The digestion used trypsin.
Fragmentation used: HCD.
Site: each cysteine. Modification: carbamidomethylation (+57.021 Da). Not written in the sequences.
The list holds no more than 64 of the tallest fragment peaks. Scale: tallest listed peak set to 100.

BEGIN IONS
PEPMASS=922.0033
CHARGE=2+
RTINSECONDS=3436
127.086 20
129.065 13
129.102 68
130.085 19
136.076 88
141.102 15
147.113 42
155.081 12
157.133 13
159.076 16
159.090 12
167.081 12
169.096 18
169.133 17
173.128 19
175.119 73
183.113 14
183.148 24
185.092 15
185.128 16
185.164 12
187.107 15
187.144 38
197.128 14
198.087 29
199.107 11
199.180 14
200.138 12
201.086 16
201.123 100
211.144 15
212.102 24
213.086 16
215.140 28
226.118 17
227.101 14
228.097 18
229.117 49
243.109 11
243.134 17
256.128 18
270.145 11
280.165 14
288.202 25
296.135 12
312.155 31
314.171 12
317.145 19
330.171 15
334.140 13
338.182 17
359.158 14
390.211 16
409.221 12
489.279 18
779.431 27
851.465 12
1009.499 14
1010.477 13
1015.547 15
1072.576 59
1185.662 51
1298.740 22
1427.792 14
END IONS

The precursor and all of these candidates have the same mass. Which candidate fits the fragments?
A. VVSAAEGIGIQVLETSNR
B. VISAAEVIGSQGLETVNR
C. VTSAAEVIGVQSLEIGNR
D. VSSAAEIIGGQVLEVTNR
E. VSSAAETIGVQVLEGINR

Selected: D, VSSAAEIIGGQVLEVTNR.

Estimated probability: 99%
Peaks accounted for: 175.12 y1, 390.21 y3, 489.28 y4, 1015.55 y9, 1072.58 y10, 1185.66 y11, 1298.74 y12, 1427.79 y13, 187.11 b2, 169.10 b2-18, 256.13 b3-18, 243.11 internal GGQ, 314.17 internal AEI, 317.15 internal SSAA, 359.16 internal SAAE